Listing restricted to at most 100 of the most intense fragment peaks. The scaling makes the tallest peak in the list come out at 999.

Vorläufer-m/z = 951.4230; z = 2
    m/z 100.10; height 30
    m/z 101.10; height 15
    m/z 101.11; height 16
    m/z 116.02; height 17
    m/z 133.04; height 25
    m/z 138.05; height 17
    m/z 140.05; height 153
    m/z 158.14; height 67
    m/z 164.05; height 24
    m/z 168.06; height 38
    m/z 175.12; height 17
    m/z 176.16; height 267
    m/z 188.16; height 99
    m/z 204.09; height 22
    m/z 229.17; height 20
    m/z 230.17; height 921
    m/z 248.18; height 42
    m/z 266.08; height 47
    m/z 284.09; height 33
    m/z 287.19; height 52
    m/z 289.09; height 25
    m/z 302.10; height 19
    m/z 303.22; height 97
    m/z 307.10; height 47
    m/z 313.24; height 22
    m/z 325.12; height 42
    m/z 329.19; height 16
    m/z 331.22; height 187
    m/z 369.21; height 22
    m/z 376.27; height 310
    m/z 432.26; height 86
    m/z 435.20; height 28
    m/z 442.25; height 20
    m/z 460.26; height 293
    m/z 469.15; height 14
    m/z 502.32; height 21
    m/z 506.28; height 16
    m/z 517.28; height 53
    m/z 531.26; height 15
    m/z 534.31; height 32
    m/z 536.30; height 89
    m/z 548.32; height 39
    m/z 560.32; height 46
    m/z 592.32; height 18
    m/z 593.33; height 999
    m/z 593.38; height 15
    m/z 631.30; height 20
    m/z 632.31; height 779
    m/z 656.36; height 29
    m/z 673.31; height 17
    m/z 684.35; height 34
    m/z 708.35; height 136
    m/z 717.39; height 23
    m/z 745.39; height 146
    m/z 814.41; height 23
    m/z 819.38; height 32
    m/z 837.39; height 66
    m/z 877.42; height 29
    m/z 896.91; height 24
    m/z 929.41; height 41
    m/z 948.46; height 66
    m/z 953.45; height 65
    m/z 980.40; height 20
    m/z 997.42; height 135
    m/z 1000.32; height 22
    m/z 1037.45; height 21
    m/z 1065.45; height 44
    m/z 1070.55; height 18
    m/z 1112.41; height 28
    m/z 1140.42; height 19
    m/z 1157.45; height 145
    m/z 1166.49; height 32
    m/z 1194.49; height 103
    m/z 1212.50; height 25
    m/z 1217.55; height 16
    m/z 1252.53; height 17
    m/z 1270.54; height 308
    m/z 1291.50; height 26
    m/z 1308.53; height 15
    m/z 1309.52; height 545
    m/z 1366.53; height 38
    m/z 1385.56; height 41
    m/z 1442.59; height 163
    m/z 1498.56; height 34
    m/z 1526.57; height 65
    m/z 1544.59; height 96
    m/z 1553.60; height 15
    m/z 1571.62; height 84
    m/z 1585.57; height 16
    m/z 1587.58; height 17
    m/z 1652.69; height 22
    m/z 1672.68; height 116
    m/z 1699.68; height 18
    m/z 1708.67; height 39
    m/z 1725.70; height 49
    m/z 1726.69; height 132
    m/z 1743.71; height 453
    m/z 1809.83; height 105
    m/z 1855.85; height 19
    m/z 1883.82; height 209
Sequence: (+229.16)-TEGDLC(+57.02)C(+57.02)Q(+0.98)DGC(+57.02)K(+229.16), probability 0.99
Theoretical neutral mass: 1900.8371 Da | Intensity explained: 66% | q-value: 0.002 | Protein: Uncharacterized protein (NEMVEDRAFT_v1g207973, A7S7G4) | Protein's organism: Nematostella vectensis | Measured neutral mass: 1900.831 Da | Order not shown by the fragments: none
Fragment matches:
593.33  y3
230.17  whole tag
632.31  b4
1309.52  b9
376.27  y1
1270.54  y8
460.26  b2
331.22  b1
1442.59  y10
745.39  b5
1157.45  y7
708.35  y4
997.42  y6
1194.49  b8
303.22  a1
536.30  y2
432.26  a2
1571.62  y11
837.39  y5
1526.57  b11
517.28  b3
1065.45  b7
1385.56  y9
1366.53  b10
284.09  internal-EGD-H2O
1166.49  a8
819.38  y5-H2O
1291.50  b9-H2O
133.04  imm C(cam)
717.39  a5
1037.45  a7
980.40  y6-NH3
442.25  b2-H2O
302.10  internal-EGD
1140.42  y7-NH3
1252.53  y8-H2O

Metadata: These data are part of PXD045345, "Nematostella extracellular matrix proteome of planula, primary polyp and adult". The sample material stems from Nematostella vectensis. Experimental condition: material: decellularized mesoglea (extracellular matrix). Protease for the digest: trypsin. The spectra were recorded on Q Exactive.